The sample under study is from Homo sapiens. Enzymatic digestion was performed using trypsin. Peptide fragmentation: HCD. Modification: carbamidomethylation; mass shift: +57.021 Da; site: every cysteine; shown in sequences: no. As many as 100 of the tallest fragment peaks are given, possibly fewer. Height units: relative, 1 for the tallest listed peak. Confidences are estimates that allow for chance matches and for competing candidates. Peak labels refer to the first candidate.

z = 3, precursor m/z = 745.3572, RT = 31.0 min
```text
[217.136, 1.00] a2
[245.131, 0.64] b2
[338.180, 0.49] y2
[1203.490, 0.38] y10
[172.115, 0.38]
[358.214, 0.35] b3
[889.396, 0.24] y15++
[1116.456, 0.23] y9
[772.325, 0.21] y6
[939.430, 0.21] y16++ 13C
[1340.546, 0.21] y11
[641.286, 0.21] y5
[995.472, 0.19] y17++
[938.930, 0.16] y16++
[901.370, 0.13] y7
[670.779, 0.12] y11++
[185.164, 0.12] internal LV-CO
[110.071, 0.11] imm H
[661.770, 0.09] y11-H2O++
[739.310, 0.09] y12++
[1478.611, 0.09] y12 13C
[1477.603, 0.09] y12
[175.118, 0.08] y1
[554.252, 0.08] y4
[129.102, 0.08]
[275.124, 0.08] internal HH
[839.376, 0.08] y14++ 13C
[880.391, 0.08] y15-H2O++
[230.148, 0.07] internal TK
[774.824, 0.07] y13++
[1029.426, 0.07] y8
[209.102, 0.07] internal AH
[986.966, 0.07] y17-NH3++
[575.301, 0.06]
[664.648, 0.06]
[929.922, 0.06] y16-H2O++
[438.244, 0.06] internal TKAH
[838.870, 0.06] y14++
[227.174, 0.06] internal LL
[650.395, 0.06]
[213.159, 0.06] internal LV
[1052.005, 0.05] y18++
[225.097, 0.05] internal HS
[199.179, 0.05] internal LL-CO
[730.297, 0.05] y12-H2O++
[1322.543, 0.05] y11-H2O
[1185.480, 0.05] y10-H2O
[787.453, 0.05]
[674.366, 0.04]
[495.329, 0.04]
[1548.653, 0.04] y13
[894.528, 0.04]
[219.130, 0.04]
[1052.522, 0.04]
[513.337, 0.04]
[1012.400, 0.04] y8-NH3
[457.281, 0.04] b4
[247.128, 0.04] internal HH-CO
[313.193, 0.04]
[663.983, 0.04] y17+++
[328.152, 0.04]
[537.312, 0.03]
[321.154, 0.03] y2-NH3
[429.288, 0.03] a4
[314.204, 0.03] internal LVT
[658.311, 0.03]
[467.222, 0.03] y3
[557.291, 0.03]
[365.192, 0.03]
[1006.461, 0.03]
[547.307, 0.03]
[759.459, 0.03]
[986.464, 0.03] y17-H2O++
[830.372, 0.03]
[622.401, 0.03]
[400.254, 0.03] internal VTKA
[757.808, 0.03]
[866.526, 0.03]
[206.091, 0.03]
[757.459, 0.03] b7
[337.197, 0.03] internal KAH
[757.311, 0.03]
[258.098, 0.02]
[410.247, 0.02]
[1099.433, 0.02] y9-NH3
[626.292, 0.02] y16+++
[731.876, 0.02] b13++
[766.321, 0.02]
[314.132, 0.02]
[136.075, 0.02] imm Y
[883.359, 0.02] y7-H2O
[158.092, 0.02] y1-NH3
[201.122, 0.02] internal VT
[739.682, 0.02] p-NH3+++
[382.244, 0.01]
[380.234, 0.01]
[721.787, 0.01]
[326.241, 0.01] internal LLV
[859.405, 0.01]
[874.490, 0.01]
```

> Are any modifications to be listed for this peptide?
No, none to report.

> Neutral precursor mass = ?
2233.050 Da, which is the difference m/z − 1.00728 multiplied by 3.

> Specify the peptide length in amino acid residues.
19 amino acid residues.

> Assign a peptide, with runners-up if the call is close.
MLLVTKAHHSSQEMSSEYR (confident, 99%)